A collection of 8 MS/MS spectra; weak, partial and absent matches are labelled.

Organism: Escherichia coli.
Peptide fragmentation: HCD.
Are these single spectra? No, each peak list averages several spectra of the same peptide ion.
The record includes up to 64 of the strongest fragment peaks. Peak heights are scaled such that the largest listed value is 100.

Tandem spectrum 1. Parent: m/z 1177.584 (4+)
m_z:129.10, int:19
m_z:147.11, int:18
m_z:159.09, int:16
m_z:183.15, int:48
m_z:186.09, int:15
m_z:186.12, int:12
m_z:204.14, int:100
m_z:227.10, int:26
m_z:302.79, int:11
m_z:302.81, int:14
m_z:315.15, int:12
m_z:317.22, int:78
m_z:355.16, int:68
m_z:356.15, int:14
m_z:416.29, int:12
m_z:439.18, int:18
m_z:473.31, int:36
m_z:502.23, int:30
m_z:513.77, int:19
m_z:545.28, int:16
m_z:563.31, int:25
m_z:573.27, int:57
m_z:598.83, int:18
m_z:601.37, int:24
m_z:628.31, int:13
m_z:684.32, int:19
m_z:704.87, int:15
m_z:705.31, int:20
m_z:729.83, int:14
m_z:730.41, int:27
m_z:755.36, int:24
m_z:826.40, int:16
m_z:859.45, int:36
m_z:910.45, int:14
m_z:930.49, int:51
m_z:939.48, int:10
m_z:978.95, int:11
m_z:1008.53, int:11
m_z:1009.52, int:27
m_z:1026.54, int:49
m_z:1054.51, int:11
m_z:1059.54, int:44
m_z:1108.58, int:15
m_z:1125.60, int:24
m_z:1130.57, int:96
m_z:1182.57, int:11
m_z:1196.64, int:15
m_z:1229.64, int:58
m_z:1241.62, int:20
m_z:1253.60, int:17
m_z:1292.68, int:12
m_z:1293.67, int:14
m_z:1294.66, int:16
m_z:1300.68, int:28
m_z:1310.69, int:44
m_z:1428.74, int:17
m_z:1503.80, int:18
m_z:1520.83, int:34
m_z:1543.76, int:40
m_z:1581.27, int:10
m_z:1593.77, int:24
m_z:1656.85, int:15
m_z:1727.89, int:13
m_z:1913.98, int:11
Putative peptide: WQTGLNGGLVVAN[Deamidated]PIPEQFAMPEETIN[Deamidated]AAIDQAVAEAEEQGVIGK (50%); alternatively WQTGLNGGLVVANPIPEQ[Deamidated]FAMPEETIN[Deamidated]AAIDQAVAEAEEQGVIGK (40%); alternatively WQTGLNGGLVVAN[Deamidated]PIPEQ[Deamidated]FAMPEETINAAIDQAVAEAEEQGVIGK (5%)
Ions assigned (top candidate):
y1-H2O	129.10
y1	147.11
immonium W	159.09
QG internal	186.09
y2-H2O	186.12
y2	204.14
PE internal	227.10
b2	315.15
y3	317.22
PEQ internal	355.16
PEE internal	356.15
y4	416.29
y5	473.31
PEQF internal	502.23
PEQFA internal	573.27
y6	601.37
y7	730.41
y8	859.45
b9-NH3	910.45
y9	930.49
b10-H2O	1008.53
b10-NH3	1009.52
b10	1026.54
y10	1059.54
b11-NH3	1108.58
b11	1125.60
y11	1130.57
b12	1196.64
y12	1229.64
b13-H2O	1293.67
b13-H2O M+1	1294.66
y13	1300.68
y14	1428.74
b15-H2O	1503.80
y15	1543.76
y30++	1593.77
y16	1656.85
y17	1727.89

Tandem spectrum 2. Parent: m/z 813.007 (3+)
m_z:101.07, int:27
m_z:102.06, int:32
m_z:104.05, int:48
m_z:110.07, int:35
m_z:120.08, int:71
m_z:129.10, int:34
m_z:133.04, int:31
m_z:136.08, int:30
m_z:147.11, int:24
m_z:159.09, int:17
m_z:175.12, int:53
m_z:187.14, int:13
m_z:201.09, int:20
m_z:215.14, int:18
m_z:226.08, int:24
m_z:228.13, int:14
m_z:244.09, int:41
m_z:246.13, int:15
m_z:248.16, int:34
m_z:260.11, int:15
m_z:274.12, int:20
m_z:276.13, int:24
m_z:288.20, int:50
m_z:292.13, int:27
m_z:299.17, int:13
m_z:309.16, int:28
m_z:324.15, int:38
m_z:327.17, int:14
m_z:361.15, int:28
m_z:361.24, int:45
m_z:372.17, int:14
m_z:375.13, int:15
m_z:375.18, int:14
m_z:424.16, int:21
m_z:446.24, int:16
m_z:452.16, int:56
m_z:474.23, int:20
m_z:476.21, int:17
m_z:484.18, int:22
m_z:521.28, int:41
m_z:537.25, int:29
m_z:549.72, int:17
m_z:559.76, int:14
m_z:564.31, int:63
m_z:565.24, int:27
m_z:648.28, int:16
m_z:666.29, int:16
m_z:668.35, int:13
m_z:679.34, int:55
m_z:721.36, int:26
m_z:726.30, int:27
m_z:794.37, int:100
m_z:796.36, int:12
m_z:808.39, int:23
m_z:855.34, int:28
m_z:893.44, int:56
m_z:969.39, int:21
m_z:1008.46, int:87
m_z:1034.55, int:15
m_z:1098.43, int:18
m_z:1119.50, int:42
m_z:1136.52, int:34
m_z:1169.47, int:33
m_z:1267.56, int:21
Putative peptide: WHC[Carbamidomethyl]LEENEAMQ[Deamidated]DVDDFELR (65%); alternatively WHC[Carbamidomethyl]LEEN[Deamidated]EAMQDVDDFELR (35%)
Ions assigned (top candidate):
immonium E	102.06
immonium M	104.05
immonium H	110.07
immonium F	120.08
immonium C(cam)	133.04
immonium W	159.09
y1	175.12
EA internal	201.09
EN-H2O internal	226.08
EN internal	244.09
C[Carbamidomethyl]L-CO internal	246.13
C[Carbamidomethyl]L internal	274.12
y2	288.20
b2	324.15
b3	484.18
b8++	549.72
y4	564.31
y5	679.34
b5	726.30
y6	794.37
b6	855.34
y7	893.44
b7	969.39
y8	1008.46
b8	1098.43
y9-H2O	1119.50
b9	1169.47

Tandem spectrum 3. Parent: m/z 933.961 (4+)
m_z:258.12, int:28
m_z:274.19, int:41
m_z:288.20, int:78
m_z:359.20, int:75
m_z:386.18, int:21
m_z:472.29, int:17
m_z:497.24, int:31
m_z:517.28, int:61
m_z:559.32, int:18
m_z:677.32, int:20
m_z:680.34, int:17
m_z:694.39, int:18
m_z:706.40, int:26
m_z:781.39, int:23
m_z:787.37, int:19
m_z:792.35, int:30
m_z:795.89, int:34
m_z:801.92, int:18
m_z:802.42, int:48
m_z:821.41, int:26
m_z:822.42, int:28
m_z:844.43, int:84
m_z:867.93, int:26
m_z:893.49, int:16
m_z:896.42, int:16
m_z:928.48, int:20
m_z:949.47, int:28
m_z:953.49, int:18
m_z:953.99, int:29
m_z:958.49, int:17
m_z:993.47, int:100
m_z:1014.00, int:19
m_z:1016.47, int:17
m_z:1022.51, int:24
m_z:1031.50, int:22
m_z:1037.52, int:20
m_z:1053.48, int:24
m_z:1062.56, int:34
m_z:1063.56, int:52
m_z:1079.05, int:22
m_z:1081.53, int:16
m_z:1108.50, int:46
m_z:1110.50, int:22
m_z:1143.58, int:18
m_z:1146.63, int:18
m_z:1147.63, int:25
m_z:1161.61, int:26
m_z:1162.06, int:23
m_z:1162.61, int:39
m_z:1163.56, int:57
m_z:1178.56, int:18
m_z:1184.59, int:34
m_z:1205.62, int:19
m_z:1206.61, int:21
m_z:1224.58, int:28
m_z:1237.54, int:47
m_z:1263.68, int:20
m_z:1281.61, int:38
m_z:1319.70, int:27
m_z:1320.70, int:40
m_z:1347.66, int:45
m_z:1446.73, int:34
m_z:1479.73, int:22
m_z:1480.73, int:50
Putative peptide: VVASPGQGQQFEIQASKVEVAGWVEDPDTYPMAAK (55%)
Ions assigned:
y9++	497.24
y5	517.28
y6	680.34
y7	781.39
y8	896.42
y9	993.47
y10	1108.50
y11	1237.54

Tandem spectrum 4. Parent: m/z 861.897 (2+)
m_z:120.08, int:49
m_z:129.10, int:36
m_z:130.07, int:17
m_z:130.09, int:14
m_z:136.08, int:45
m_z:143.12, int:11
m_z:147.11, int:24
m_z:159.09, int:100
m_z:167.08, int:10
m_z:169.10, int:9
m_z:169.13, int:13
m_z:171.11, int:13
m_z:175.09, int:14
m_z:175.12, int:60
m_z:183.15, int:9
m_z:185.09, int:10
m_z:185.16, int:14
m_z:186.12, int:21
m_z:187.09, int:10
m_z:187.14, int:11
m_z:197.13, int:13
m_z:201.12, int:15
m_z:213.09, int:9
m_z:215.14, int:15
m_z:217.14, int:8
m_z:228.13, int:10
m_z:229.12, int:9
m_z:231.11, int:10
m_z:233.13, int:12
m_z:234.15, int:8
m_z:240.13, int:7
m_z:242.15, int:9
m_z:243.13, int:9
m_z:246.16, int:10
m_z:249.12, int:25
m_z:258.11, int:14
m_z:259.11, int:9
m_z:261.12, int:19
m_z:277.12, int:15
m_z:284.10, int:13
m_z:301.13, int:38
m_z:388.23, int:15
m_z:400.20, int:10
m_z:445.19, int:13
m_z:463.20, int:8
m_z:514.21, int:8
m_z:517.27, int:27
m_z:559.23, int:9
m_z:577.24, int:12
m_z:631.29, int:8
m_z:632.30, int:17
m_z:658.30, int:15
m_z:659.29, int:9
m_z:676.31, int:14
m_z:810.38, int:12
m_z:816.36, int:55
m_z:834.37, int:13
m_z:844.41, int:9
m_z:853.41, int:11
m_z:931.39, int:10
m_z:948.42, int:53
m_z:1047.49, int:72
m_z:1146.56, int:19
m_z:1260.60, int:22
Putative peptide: EFWNVVNW[Oxidation]DEAAAR (99%)
Formula: C78H107N21O24
Theoretical neutral mass: 1721.7798 Da
Order taken from the database: E1-F2
Ions assigned:
immonium F	120.08
immonium W	159.09
y1	175.12
y2	246.16
a2	249.12
b2-H2O	259.11
b2	277.12
WN internal	301.13
y4	388.23
WNV internal	400.20
b3-H2O	445.19
b3	463.20
y5	517.27
b4-H2O	559.23
b4	577.24
y6	632.30
b5-H2O	658.30
b5-NH3	659.29
b5	676.31
y7-H2O	816.36
y7	834.37
y8-NH3	931.39
y8	948.42
y9	1047.49
y10	1146.56
y11	1260.60

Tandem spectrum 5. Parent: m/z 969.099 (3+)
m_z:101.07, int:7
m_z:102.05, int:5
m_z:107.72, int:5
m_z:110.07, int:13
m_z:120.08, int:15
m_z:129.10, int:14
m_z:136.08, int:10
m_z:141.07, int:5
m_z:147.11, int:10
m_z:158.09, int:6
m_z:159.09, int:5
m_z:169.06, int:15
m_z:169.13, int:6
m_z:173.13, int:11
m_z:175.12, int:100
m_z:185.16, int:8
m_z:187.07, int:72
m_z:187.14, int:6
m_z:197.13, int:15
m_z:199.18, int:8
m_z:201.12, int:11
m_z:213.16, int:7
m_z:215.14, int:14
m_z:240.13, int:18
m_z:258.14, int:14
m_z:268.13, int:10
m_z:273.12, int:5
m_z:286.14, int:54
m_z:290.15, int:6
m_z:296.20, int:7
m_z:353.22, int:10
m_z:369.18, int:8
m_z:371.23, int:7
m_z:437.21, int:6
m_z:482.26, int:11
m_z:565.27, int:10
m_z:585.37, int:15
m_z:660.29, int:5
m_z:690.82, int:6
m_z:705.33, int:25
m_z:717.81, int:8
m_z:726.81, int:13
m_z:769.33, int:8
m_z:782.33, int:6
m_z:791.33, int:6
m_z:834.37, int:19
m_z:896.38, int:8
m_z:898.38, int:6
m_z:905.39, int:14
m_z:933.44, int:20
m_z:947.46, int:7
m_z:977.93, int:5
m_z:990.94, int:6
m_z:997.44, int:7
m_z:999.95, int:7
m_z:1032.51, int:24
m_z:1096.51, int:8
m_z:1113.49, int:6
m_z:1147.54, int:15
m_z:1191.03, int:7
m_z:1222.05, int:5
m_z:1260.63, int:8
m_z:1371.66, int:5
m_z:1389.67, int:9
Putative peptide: EGVITVEDGTGLQDELDVVEGM[Oxidation]QFDR + a potassium ion in place of a proton (+37.956 Da) (site open) (90%)
Ions assigned:
immonium Q	101.07
a1	102.05
immonium F	120.08
y1-NH3	158.09
b2-H2O	169.06
TV-CO internal	173.13
y1	175.12
VI-CO internal	185.16
b2	187.07
IT-CO internal	187.14
IT-H2O internal	197.13
TV internal	201.12
VI internal	213.16
IT internal	215.14
a3	258.14
b3-H2O	268.13
y2-NH3	273.12
b3	286.14
y2	290.15
GVIT internal	371.23
y3	437.21
b5-H2O	482.26
y4	565.27
y6-CH4SO	705.33
y6	769.33
y7-CH4SO	834.37
y8-CH4SO	933.44
y8	997.44
y9-CH4SO	1032.51
y9	1096.51
y10-CH4SO	1147.54
y11-CH4SO	1260.63
y12-CH4SO	1389.67

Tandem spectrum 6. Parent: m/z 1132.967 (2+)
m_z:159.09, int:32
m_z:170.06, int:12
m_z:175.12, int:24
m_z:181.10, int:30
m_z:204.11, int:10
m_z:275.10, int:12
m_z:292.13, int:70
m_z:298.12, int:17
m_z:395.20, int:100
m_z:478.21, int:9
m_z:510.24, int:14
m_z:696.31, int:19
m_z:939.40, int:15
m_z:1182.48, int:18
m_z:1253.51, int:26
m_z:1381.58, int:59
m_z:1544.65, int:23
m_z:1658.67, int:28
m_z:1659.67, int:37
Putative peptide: YQWQN[Deamidated]YGAANENEWDGYR (95%)
Formula: C101H129N27O34
Theoretical neutral mass: 2263.9195 Da
Order taken from the database: Y1-Q2, G7-A8, N10-E11, N12-E13, G16-Y17
Ions assigned:
immonium W	159.09
y1	175.12
b2-NH3	275.10
b2	292.13
y3	395.20
b3	478.21
y4	510.24
y5	696.31
y7	939.40
y9	1182.48
y10	1253.51
y12	1381.58
y13	1544.65
y14	1659.67

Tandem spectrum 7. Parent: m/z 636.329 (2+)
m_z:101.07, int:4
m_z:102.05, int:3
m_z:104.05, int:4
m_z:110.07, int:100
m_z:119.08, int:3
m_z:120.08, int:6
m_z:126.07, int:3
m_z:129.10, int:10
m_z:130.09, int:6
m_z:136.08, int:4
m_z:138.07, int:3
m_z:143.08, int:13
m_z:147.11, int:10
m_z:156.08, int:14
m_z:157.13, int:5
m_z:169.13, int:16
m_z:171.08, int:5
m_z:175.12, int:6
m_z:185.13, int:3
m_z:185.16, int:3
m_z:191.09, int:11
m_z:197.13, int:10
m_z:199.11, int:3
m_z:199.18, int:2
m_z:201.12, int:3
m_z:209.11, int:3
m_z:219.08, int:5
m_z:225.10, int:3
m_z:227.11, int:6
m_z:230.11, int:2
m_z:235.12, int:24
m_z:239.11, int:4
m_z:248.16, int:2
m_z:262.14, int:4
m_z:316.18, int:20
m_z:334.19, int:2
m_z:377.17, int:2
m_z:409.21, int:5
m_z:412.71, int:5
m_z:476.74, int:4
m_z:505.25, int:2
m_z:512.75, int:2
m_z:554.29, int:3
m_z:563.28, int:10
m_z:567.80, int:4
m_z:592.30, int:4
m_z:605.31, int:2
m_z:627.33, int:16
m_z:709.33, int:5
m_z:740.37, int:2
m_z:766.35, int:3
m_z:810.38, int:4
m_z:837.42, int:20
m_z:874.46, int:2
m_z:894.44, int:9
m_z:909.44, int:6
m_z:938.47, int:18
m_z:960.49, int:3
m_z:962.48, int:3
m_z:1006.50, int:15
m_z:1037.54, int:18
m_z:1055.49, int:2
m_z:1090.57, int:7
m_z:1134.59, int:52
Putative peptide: HPVTPWGVQTK plus a sodium ion in place of a proton (+21.982 Da), site not determined (99%)
Ions assigned:
immonium Q	101.07
immonium H	110.07
PV-CO internal	169.13
PV internal	197.13
TP internal	199.11
VT internal	201.12
QT internal	230.11
b2	235.12
b3-H2O	316.18
b3	334.19
y5	554.29
y10++	567.80
prec-H2O++	627.33
y6	740.37
y7	837.42
b8	874.46
y8	938.47
y9	1037.54
y10	1134.59

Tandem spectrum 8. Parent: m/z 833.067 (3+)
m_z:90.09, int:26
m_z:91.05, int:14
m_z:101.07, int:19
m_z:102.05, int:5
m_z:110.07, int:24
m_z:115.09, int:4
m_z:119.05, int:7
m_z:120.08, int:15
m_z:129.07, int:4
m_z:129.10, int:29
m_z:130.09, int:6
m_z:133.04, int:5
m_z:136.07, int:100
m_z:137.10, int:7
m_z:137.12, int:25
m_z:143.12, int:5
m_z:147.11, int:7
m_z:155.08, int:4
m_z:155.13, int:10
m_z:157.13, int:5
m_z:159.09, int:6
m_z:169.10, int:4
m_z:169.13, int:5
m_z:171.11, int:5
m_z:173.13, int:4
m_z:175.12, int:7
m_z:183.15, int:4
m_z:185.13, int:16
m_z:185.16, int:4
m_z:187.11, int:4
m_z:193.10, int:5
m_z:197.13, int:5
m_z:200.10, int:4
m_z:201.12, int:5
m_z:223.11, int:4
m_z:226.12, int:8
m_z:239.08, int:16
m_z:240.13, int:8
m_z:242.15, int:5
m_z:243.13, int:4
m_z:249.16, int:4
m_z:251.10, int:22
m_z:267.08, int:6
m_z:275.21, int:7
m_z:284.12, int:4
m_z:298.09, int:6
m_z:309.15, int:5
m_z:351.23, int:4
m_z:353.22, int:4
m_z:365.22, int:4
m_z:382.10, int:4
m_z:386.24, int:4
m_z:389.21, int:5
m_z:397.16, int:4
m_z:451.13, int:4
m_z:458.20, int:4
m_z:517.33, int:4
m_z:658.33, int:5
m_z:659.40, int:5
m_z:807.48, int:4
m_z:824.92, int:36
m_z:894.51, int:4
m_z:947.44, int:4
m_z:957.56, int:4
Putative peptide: YCDSVVC[Carbamidomethyl]HIN[Deamidated]GYQGIQAALEKK (90%)
Formula: C108H169N29O35S2
Theoretical neutral mass: 2496.1777 Da
Order taken from the database: Y1-C2, S4-Q13, G14-Q16, L19-E20
Ions assigned:
immonium Q	101.07
immonium E	102.05
immonium H	110.07
y1-H2O	129.10
y1-NH3	130.09
immonium C(cam)	133.04
immonium Y	136.07
y1	147.11
a2	239.08
b2	267.08
y2	275.21
b3	382.10
y3-H2O	386.24
VC[Carbamidomethyl]H internal	397.16
b4-H2O	451.13
y4	517.33
y6	659.40
y9	957.56